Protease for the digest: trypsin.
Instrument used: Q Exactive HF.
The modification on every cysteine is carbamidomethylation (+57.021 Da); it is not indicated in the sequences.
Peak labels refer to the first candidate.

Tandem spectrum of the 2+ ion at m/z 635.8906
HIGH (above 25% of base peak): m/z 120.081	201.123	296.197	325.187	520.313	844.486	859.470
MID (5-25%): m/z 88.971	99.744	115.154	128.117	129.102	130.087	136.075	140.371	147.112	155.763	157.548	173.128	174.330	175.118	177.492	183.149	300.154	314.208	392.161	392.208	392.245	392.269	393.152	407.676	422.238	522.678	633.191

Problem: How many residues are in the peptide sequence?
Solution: 11 residues.

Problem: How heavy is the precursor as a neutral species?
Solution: It is 1269.767 Da, since (m/z − 1.00728) × 2 gives that value.

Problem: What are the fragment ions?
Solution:
y_1 +K: 147.112
y_4 +PIY: 520.313
y_7 +PLN: 844.486
b_2 +LS: 201.123
b_3 +I: 314.208
y_1-H2O: 129.102
y_1-NH3: 130.087
b_3-H2O: 296.197
a_2: 173.128
internal-PLN: 325.187
internal-PLNP: 422.238
immonium Y: 136.075

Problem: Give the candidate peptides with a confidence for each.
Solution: LSIIPLNPIYK
Assignment confidence: confident

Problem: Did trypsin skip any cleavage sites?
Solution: No missed cleavages.

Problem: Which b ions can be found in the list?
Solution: b2 and b3.